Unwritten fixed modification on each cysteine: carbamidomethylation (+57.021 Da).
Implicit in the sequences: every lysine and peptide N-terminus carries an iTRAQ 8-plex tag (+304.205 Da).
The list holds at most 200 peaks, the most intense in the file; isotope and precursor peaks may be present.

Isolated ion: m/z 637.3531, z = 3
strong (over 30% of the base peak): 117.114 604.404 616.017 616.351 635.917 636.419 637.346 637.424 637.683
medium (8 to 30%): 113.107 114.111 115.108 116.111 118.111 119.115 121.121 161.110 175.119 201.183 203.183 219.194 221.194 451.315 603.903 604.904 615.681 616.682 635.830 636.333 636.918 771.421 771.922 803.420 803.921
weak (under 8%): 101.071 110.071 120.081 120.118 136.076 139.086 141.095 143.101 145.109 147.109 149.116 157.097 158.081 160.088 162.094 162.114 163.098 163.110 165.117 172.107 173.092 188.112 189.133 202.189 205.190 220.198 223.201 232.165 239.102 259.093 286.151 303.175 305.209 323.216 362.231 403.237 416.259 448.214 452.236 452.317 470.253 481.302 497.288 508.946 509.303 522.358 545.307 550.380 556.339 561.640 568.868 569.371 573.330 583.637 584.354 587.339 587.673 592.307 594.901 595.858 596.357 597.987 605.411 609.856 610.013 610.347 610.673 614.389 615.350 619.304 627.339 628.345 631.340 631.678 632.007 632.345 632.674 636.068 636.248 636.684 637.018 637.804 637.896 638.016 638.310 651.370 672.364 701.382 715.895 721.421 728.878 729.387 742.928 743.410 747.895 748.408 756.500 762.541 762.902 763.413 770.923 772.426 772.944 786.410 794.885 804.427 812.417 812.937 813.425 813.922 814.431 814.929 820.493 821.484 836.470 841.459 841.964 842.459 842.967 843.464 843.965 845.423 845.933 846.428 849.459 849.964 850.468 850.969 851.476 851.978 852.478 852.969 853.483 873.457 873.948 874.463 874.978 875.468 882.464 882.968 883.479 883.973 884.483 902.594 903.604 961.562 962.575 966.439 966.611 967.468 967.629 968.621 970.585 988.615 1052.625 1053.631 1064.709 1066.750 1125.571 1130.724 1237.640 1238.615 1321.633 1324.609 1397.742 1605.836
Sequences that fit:
1. GFYNKM(+15.99)EIQR - 0.90
Calculated monoisotopic mass: 1909.0341 Da | Mass error: +1.7 ppm | Matched intensity: 43% | Backbone bonds with an ion: 9 of 9 | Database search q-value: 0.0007 | Taxon: Phaeodactylum tricornutum | Precursor neutral mass: 1909.037 Da | Order not fixed by the main ion series: none
Ions assigned: prec-CH4SO+++ (616.017) | prec-CH4SO+++ 13C (616.351) | prec+++ (637.346) | prec+++ 13C (637.683) | reporter (117.114) | reporter (118.111) | reporter (121.121) | reporter (119.115) | reporter (113.107) | reporter (114.111) | reporter (116.111) | reporter (115.108) | prec-CH4SO+++ 13C2 (616.682) | y1 (175.119) | tag ion (305.209) | prec+++ 13C2 (638.016) | b1 (362.231) | Imm-Y (136.076) | y3 (416.259) | b7++ (747.895) | b2 (509.303) | prec-NH3+++ (631.678) | a2 (481.302) | prec-NH3+++ 13C2 (632.345) | b4 (786.410) | prec-NH3+++ 13C (632.007) | y4 (545.307) | prec-H2O+++ (631.340) | prec-NH3+++ 13C3 (632.674) | b5++ (609.856) | y2 (303.175) | b3 (672.364) | y2-NH3 (286.151) | y8++ (701.382) | reporter (120.118) | Imm-Q (101.071)

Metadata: The sample material stems from Phaeodactylum tricornutum. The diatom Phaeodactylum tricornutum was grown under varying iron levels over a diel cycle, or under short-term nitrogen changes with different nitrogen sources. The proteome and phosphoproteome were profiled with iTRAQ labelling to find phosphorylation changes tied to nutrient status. The sample: material: cells. The proteins had been digested by trypsin. Spectra from LTQ Orbitrap Velos.